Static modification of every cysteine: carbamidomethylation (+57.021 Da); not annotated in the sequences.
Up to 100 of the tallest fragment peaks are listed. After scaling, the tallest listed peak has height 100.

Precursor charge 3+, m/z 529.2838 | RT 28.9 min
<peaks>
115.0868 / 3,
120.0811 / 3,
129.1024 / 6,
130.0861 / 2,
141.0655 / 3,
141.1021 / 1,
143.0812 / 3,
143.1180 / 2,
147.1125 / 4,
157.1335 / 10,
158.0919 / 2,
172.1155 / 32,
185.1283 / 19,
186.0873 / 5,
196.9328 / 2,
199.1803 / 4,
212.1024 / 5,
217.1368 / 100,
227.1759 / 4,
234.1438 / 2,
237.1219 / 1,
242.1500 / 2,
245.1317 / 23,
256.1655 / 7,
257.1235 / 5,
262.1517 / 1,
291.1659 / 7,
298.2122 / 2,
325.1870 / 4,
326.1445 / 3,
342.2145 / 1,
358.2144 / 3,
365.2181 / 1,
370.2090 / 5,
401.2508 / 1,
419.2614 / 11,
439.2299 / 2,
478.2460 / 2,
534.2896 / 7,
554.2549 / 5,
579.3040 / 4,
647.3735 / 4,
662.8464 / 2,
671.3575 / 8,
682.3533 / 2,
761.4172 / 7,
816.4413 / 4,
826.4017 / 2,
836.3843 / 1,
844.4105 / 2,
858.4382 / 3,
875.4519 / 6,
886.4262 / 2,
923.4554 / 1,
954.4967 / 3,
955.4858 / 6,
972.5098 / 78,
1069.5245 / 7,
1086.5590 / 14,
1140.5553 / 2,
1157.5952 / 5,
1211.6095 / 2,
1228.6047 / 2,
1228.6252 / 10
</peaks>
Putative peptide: MILAANPNNIDKGSK
Estimated confidence: almost certain
Modified residues: none | Elemental formula: C67H116N20O22S | Calculated monoisotopic mass: 1584.8294 Da | Explained intensity: 86% | Backbone bonds with an ion: 13 of 14 | Precursor neutral mass: 1584.830 Da | Stretches of unproven order: M1-I2
Peak identities: 147.1125 -> y1; 234.1438 -> y2; 291.1659 -> y3; 419.2614 -> y4; 534.2896 -> y5; 647.3735 -> y6; 761.4172 -> y7; 875.4519 -> y8; 972.5098 -> y9; 1086.5590 -> y10; 1157.5952 -> y11; 579.3040 -> y11++; 1228.6252 -> y12; 671.3575 -> y13++; 245.1317 -> b2; 358.2144 -> b3; 129.1024 -> y1-H2O; 130.0861 -> y1-NH3; 401.2508 -> y4-H2O; 858.4382 -> y8-NH3; 954.4967 -> y9-H2O; 955.4858 -> y9-NH3; 478.2460 -> y9-NH3++; 1069.5245 -> y10-NH3; 1140.5553 -> y11-NH3; 1211.6095 -> y12-NH3; 662.8464 -> y13-NH3++; 217.1368 -> a2; 115.0868 -> internal AA-CO; 143.0812 -> internal AA; 157.1335 -> internal LA-CO; 158.0919 -> internal AN-CO; 185.1283 -> internal LA; 186.0873 -> internal AN; 199.1803 -> internal IL-CO; 212.1024 -> internal NP; 227.1759 -> internal IL; 256.1655 -> internal LAA; 257.1235 -> internal AAN; 298.2122 -> internal ILA; 326.1445 -> internal NPN; 370.2090 -> internal LAAN; 439.2299 -> internal PNNI; 554.2549 -> internal PNNID; 682.3533 -> internal PNNIDK

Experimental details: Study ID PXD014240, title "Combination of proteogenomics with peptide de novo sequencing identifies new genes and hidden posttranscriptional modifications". Sample organism: Sordaria macrospora. Digest: trypsin.